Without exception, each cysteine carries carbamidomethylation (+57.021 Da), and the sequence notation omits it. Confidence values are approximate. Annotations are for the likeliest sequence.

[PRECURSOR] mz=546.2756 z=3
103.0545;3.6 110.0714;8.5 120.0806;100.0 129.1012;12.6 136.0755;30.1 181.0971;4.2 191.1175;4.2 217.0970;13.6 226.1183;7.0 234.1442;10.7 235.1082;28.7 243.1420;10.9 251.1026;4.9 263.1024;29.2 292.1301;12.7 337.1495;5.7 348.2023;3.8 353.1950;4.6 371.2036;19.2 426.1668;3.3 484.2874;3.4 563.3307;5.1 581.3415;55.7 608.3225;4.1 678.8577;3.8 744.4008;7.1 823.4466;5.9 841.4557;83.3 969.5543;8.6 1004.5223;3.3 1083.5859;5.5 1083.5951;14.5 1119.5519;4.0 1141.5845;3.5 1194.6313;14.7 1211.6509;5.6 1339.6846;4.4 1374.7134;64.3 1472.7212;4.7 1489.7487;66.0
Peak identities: 110.0714 imm(H) | 120.0806 imm(F) | 129.1012 y_1-H2O | 136.0755 imm(Y) | 234.1442 y_2 | 235.1082 a_2 | 263.1024 b_2 | 292.1301 YQ internal | 348.2023 PLH internal | 353.1950 y_3-H2O | 371.2036 y_3 | 426.1668 b_3 | 484.2874 y_4 | 563.3307 y_5-H2O | 581.3415 y_5 | 608.3225 PYPLH internal | 678.8577 y_11-H2O^2 | 744.4008 y_6 | 823.4466 y_7-H2O | 841.4557 y_7 | 969.5543 y_8 | 1083.5951 y_9 | 1194.6313 y_10-NH3 | 1211.6509 y_10 | 1374.7134 y_11 | 1489.7487 y_12
Top hit: FDYQNKPYPLHSK (firm, 99%)
Modified residues: none
Monoisotopic mass: 1635.8045 Da
Error: +0.3 ppm
Explained intensity: 88%
Bonds covered: 11 of 12
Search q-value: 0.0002
Precursor neutral mass: 1635.805 Da

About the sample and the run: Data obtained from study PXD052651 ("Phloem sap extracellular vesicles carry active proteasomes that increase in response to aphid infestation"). Biological source: Cucumis melo var. momordica. Recorded for this sample: material: phloem sap extracellular vesicles. Digestion of the proteins employed trypsin. Analysis was carried out on TripleTOF 5600.